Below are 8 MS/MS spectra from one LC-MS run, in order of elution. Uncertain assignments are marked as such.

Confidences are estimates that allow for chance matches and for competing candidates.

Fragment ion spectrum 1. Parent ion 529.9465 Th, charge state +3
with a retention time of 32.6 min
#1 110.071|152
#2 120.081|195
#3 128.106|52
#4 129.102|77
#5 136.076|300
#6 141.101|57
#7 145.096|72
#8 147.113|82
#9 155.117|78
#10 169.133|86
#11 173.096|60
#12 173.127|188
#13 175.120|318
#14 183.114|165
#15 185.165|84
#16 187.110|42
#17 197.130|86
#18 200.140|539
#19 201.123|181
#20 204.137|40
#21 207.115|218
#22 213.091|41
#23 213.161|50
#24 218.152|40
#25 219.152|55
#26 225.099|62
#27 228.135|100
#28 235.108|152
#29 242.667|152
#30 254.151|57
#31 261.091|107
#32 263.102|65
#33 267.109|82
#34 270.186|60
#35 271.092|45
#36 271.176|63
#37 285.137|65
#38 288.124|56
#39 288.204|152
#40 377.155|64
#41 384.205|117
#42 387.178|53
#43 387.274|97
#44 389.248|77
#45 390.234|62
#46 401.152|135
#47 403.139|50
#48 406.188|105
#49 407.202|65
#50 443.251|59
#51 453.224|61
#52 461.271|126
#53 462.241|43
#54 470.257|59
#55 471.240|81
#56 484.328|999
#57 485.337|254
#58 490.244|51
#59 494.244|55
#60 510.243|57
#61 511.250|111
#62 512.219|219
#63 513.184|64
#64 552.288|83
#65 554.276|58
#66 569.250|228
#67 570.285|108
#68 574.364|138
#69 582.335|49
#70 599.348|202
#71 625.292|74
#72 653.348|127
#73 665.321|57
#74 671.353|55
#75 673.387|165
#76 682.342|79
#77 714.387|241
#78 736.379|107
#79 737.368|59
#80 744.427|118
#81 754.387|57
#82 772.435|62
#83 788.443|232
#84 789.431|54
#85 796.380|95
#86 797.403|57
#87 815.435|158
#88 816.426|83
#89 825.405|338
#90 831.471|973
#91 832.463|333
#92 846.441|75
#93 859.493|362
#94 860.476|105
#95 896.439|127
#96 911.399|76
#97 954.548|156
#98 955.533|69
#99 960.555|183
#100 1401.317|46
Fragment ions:
175.120,y(1)
288.204,y(2)
387.274,y(3)
484.328,y(4)
242.667,y(4)++
599.348,y(5)
714.387,y(6)
815.435,y(7)
384.205,b(3)
471.240,b(4)
671.353,b(6)
271.176,y(2)-NH3
582.335,y(5)-NH3
453.224,b(4)-H2O
552.288,b(5)-H2O
653.348,b(6)-H2O
754.387,b(7)-H2O
219.152,a(2)
110.071,immonium H
120.081,immonium F
Putative peptide: VFHSVTTTDDPVIR as its M+1 isotope (99%)
Monoisotopic mass: 1585.8100 Da

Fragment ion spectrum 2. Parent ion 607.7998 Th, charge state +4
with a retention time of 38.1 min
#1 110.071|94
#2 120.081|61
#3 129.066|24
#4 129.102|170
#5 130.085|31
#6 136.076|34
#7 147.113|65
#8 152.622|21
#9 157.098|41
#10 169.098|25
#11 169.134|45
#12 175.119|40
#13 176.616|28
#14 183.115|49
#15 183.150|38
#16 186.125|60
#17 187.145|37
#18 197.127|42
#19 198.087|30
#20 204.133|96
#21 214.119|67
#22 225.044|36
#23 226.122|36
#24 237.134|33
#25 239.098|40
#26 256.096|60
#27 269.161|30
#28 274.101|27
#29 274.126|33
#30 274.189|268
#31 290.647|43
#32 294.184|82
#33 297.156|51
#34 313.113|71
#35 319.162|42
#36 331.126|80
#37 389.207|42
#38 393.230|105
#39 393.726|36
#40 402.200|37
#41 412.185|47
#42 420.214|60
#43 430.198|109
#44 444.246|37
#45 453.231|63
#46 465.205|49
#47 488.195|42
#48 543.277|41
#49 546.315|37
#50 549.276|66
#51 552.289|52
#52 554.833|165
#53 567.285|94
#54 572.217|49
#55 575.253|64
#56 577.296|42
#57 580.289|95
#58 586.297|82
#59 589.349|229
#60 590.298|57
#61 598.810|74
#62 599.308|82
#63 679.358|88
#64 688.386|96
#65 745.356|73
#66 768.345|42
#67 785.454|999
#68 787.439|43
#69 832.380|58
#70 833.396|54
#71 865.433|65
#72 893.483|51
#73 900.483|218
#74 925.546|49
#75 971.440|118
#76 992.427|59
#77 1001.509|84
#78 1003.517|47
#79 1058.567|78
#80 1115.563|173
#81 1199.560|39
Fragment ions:
147.113,y(1)
204.133,y(2)
319.162,y(3)
420.214,y(4)
567.285,y(5)
186.125,b(2)
580.289,b(5)
290.647,b(5)++
679.358,b(6)
893.483,b(8)
453.231,b(12)+++
865.433,b(16)++
577.296,b(16)+++
129.102,y(1)-H2O
130.085,y(1)-NH3
402.200,y(4)-H2O
549.276,y(5)-H2O
169.098,b(2)-NH3
297.156,b(3)-H2O
552.289,a(5)
110.071,immonium H
120.081,immonium F
Putative peptide: GKEQHVTLPTHEVGESMFTDGK as its M+1 isotope (99%)
Monoisotopic mass: 2426.1536 Da

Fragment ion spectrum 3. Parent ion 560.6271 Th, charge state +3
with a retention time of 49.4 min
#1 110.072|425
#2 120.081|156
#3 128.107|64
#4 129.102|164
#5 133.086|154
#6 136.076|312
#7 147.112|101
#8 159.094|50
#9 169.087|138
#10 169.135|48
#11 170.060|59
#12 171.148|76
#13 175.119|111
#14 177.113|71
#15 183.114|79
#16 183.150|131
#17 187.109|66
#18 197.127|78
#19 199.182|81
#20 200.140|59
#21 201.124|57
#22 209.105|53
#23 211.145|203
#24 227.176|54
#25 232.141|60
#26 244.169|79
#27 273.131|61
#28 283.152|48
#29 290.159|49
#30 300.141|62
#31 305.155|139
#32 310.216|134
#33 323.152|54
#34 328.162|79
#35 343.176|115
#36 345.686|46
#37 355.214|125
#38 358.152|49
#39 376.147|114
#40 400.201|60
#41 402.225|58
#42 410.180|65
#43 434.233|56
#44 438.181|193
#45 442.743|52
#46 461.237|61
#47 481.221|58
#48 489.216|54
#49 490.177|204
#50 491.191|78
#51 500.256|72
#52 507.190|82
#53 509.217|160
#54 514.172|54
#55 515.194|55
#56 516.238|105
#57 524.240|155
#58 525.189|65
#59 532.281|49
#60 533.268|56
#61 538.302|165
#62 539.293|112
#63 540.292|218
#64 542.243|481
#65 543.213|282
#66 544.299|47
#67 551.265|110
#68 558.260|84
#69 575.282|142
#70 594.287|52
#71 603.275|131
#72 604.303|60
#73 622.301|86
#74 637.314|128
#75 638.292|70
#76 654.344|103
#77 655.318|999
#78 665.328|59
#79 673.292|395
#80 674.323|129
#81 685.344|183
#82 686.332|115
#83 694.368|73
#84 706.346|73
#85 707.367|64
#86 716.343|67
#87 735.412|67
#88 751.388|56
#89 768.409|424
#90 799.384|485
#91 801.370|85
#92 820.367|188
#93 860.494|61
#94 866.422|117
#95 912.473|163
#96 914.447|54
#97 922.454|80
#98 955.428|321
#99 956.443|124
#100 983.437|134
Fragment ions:
147.112,y(1)
355.214,y(3)
540.292,y(6)
655.318,y(7)
328.162,y(7)++
768.409,y(8)
637.314,y(12)++
211.145,b(2)
310.216,b(3)
538.302,b(5)
685.344,b(6)
799.384,b(7)
912.473,b(8)
129.102,y(1)-H2O
200.140,y(2)-H2O
201.124,y(2)-NH3
638.292,y(7)-NH3
751.388,y(8)-NH3
183.150,a(2)
539.293,parent-CH4SO+++
110.072,immonium H
Putative peptide: LPVPMM[+15.9949]NIIN[+0.9840]GGAHAK (65%); else LPVPM[+15.9949]MNIIN[+0.9840]GGAHAK (35%)
Localization is not certain.

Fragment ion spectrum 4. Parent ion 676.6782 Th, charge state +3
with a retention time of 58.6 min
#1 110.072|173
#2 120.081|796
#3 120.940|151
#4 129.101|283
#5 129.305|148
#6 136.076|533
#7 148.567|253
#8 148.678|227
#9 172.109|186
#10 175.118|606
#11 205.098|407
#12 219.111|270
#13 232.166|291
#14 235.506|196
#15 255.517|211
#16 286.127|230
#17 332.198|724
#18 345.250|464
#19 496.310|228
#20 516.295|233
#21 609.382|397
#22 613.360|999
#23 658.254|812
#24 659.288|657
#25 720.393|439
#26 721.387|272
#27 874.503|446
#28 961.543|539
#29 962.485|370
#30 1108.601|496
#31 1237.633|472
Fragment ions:
175.118,y(1)
609.382,y(5)
874.503,y(8)
961.543,y(9)
1108.601,y(10)
1237.633,y(11)
205.098,b(2)
332.198,y(6)-NH3++
110.072,immonium H
120.081,immonium F
Putative peptide: FGLDANTAEFSGHALALHR as its M+1 isotope (90%)
Monoisotopic mass: 2026.0021 Da

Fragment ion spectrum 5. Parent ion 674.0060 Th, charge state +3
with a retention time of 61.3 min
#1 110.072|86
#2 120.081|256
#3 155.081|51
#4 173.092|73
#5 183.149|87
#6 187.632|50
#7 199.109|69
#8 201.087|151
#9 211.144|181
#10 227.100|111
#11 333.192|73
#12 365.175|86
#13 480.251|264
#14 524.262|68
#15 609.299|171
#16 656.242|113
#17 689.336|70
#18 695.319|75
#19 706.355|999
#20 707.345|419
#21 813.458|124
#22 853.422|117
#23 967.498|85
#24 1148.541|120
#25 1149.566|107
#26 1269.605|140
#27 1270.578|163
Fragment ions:
333.192,y(3)
480.251,y(4)
609.299,y(5)
706.355,y(6)
853.422,y(7)
1269.605,y(11)
201.087,b(2)
689.336,y(6)-NH3
695.319,y(12)-NH3++
1149.566,b(11)-NH3
173.092,a(2)
110.072,immonium H
120.081,immonium F
Putative peptide: EAISVLHSTNNFPEFTGR as its M+1 isotope (85%)
Monoisotopic mass: 2017.9858 Da

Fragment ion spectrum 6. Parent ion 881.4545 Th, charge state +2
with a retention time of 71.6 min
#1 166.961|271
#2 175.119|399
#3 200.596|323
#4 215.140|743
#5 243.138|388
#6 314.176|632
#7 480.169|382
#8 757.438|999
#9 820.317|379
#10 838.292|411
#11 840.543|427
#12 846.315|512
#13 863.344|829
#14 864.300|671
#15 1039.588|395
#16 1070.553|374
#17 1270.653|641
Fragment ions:
175.119,y(1)
757.438,y(7)
243.138,b(2)
314.176,b(3)
1270.653,y(12)-CH4SO
215.140,a(2)
Putative peptide: EIAIAETEM[+15.9949]PGLMALR as its M+1 isotope (30%)

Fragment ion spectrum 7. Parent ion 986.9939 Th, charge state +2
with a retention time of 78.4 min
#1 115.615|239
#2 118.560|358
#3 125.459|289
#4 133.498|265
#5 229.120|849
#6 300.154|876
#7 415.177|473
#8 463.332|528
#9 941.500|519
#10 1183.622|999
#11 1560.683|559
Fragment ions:
1183.622,y(11)
229.120,b(2)
300.154,b(3)
Putative peptide: VEALC[+57.0215]DTPIDIISTGPDR as its M+1 isotope (60%)

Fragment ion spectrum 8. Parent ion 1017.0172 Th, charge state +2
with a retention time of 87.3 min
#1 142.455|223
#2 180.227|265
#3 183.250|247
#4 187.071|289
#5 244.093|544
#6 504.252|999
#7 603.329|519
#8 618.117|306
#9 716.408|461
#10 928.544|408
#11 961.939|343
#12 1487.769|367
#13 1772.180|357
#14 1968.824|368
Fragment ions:
504.252,y(5)
603.329,y(6)
716.408,y(7)
928.544,y(9)
1487.769,y(14)
187.071,b(2)
244.093,b(3)
Putative peptide: DAGLSTSDIDEVILVGGQSR as its M+1 isotope (90%)
Monoisotopic mass: 2031.0120 Da

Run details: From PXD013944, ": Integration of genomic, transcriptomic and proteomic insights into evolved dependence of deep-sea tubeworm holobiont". Trophosome proteins extracted, separated by SDS-PAGE, in-gel trypsin digested; LC-MS/MS on LTQ Orbitrap; Mascot search against host and symbiont databases, emPAI quantitation. Sample details: organism: Paraescarpia echinospica with endosymbiont; material: trophosome; setting: deep-sea cold seep. The enzyme used for digestion was trypsin. Note that the instrument was LTQ Orbitrap.